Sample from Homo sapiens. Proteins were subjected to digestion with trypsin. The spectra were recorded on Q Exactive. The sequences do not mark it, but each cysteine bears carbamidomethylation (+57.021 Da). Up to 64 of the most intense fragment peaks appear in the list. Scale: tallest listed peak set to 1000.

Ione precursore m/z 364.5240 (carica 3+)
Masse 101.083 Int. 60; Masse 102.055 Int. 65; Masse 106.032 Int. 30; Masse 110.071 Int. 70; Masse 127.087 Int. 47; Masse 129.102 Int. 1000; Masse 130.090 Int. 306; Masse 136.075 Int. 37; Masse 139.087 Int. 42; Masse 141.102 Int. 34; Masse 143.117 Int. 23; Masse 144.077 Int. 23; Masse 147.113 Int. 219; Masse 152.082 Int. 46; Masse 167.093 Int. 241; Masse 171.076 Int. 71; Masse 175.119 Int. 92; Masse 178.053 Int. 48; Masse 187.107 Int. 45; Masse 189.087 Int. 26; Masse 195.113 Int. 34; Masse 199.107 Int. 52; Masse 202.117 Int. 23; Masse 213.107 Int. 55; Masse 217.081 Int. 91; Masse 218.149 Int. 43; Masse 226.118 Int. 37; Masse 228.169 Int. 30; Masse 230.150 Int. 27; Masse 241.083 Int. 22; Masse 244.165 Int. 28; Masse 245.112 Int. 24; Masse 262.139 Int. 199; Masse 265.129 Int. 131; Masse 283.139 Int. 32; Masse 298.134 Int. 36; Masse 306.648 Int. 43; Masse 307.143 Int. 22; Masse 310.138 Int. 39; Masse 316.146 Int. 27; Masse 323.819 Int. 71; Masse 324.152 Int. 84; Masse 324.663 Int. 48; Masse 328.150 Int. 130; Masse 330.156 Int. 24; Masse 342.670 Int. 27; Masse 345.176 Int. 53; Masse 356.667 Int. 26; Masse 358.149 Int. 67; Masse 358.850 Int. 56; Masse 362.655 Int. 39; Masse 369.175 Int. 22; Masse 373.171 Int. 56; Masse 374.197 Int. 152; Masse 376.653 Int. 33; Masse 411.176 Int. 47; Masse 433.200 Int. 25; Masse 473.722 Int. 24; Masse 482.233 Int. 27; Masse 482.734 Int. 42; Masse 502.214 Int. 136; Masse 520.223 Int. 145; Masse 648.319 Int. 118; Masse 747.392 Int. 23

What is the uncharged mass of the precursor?
The value is 1090.550 Da, the product of (m/z − 1.00728) and 3.

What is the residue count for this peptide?
The peptide has 9 residues.

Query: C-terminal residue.
K, that is, lysine.

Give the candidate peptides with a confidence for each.
KTDVKEEDK
Match probability: 0.99
Next best: none in contention

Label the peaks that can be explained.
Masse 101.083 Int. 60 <unknown>; Masse 102.055 Int. 65 <immonium E>; Masse 106.032 Int. 30 <unknown>; Masse 110.071 Int. 70 <unknown>; Masse 127.087 Int. 47 <unknown>; Masse 129.102 Int. 1000 <y1-H2O>; Masse 130.090 Int. 306 <unknown>; Masse 136.075 Int. 37 <unknown>; Masse 139.087 Int. 42 <unknown>; Masse 141.102 Int. 34 <unknown>; Masse 143.117 Int. 23 <unknown>; Masse 144.077 Int. 23 <unknown>; Masse 147.113 Int. 219 <y1>; Masse 152.082 Int. 46 <unknown>; Masse 167.093 Int. 241 <unknown>; Masse 171.076 Int. 71 <unknown>; Masse 175.119 Int. 92 <unknown>; Masse 178.053 Int. 48 <unknown>; Masse 187.107 Int. 45 <unknown>; Masse 189.087 Int. 26 <unknown>; Masse 195.113 Int. 34 <unknown>; Masse 199.107 Int. 52 <unknown>; Masse 202.117 Int. 23 <unknown>; Masse 213.107 Int. 55 <unknown>; Masse 217.081 Int. 91 <unknown>; Masse 218.149 Int. 43 <unknown>; Masse 226.118 Int. 37 <unknown>; Masse 228.169 Int. 30 <unknown>; Masse 230.150 Int. 27 <b2>; Masse 241.083 Int. 22 <unknown>; Masse 244.165 Int. 28 <unknown>; Masse 245.112 Int. 24 <y2-NH3>; Masse 262.139 Int. 199 <y2>; Masse 265.129 Int. 131 <unknown>; Masse 283.139 Int. 32 <unknown>; Masse 298.134 Int. 36 <unknown>; Masse 306.648 Int. 43 <unknown>; Masse 307.143 Int. 22 <unknown>; Masse 310.138 Int. 39 <unknown>; Masse 316.146 Int. 27 <y5-NH3 2+>; Masse 323.819 Int. 71 <unknown>; Masse 324.152 Int. 84 <unknown>; Masse 324.663 Int. 48 <y5 2+>; Masse 328.150 Int. 130 <b3-NH3>; Masse 330.156 Int. 24 <unknown>; Masse 342.670 Int. 27 <unknown>; Masse 345.176 Int. 53 <b3>; Masse 356.667 Int. 26 <unknown>; Masse 358.149 Int. 67 <unknown>; Masse 358.850 Int. 56 <parent-NH3 3+>; Masse 362.655 Int. 39 <unknown>; Masse 369.175 Int. 22 <unknown>; Masse 373.171 Int. 56 <y3-H2O>; Masse 374.197 Int. 152 <y6 2+>; Masse 376.653 Int. 33 <unknown>; Masse 411.176 Int. 47 <unknown>; Masse 433.200 Int. 25 <unknown>; Masse 473.722 Int. 24 <y8-NH3 2+>; Masse 482.233 Int. 27 <y8 2+>; Masse 482.734 Int. 42 <unknown>; Masse 502.214 Int. 136 <y4-H2O>; Masse 520.223 Int. 145 <y4>; Masse 648.319 Int. 118 <y5>; Masse 747.392 Int. 23 <y6>

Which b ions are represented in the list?
b2 and b3.

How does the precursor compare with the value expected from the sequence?
The theoretical m/z is 364.5241, which gives an error of -0.4 ppm.